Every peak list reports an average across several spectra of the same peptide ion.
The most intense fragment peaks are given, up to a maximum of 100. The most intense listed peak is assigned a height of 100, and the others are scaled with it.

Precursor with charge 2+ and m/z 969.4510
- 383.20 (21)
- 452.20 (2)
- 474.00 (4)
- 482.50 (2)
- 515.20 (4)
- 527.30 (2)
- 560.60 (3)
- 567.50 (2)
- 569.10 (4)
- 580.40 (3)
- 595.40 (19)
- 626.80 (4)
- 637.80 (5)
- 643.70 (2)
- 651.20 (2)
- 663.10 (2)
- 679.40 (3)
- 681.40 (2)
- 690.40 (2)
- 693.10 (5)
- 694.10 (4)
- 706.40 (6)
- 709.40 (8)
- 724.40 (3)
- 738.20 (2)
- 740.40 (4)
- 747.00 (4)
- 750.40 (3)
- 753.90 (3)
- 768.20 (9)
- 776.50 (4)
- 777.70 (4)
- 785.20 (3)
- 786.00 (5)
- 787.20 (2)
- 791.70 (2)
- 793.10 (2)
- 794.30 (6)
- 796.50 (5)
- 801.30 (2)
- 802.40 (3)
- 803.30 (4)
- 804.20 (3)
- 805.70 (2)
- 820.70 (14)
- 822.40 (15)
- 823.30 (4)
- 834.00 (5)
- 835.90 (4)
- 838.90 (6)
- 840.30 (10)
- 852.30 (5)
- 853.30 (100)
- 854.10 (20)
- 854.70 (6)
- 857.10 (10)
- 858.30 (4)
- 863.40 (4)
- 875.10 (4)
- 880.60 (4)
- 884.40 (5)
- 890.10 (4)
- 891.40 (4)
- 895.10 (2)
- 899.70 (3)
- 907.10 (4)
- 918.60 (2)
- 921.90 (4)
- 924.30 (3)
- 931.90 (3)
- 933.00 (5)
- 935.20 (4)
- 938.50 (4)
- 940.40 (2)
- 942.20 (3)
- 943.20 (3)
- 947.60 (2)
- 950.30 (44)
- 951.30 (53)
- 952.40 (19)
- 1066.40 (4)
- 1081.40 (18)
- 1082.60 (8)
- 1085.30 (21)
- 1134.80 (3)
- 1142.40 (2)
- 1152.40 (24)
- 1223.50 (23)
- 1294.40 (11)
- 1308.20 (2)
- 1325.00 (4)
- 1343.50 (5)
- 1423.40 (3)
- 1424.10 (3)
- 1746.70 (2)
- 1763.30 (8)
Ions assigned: y3+ +HAR 383.20 | y5+ +PD 595.40 | y6+ +N 709.40 | y8+ +GS 853.30 | y10+ +LD 1081.40 | y11+ +A 1152.40 | y12+ +A 1223.50 | y13+ +A 1294.40 | y17++ 884.40 | b5+ 515.20 | b9+ 857.10 | b11+ +LD 1085.30 | b12+ +G 1142.40 | b14+ +SN 1343.50 | y9-H2O+ 950.30 | y9-NH3+ 951.30 | b8-H2O+ 768.20 | b9-NH3+ 840.30 | b18-NH3+ 1746.70 | y10+ iso1 1082.60
Shortlist:
1. GLTNEEAAALDGSNPDHAR (prob. 99%)
Modifications: none
Chemical formula: C78H124N26O32
Bonds covered: 11 of 18
Protein: Catalase (cta1, P55306)
Residues: 230-248
Residues the ladder does not order: G1-L2, T3-E5, L10-D11, P15-D16, H17-R19

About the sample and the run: Source organism: Schizosaccharomyces pombe. Fragmented by CID. The fragment scans are low resolution (about ±0.5 m/z).